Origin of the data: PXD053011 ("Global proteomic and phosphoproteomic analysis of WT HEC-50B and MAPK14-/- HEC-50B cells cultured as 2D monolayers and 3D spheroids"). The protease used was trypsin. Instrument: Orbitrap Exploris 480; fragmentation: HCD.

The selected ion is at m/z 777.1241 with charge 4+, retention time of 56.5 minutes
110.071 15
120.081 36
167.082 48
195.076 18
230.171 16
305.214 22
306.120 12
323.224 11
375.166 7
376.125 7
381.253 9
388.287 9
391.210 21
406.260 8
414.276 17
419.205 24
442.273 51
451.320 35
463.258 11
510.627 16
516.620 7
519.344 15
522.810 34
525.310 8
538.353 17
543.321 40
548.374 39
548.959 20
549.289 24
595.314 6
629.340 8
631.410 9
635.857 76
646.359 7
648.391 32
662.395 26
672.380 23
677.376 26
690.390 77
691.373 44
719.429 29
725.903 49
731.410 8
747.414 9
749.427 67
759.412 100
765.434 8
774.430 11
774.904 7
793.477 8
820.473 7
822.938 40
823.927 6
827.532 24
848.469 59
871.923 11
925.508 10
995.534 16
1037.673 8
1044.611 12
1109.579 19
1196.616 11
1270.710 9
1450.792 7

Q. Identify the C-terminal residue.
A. Lysine, written K.

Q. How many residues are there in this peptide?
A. Length: 22 residues.

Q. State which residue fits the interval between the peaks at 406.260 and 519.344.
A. The gap amounts to 113.084; the matching residue is leucine or isoleucine (L/I) at residue mass 113.084.

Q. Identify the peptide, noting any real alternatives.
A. (+304.21)-TLEAEFNSPS(+79.97)PPT(+79.97)PEPGEGPRK(+304.21)
Match confidence: 0.90
Also possible: (+304.21)-TLEAEFNS(+79.97)PSPPT(+79.97)PEPGEGPRK(+304.21), probability 0.05
Same sequence; the site is what is uncertain.

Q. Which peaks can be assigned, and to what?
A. {"635.857": "y9^2+", "848.469": "b5", "725.903": "y11-H3PO4^2+", "120.081": "immonium F", "451.320": "y1", "522.810": "y7^2+", "648.391": "b3", "719.429": "b4", "677.376": "y10-H3PO4^2+", "549.289": "y12^3+", "305.214": "whole tag", "1109.579": "b7", "995.534": "b6", "519.344": "b2", "1044.611": "y7", "774.430": "y12-H3PO4^2+", "1196.616": "b8", "381.253": "y4^2+", "1270.710": "y9", "406.260": "b1", "1450.792": "y11-H3PO4", "376.125": "PPT(+79.97) internal", "820.473": "a5"}

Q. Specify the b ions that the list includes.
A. b1, b2, b3, b4, b5, b6, b7 and b8.

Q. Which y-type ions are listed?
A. y1, y4, y7, y9 and y12.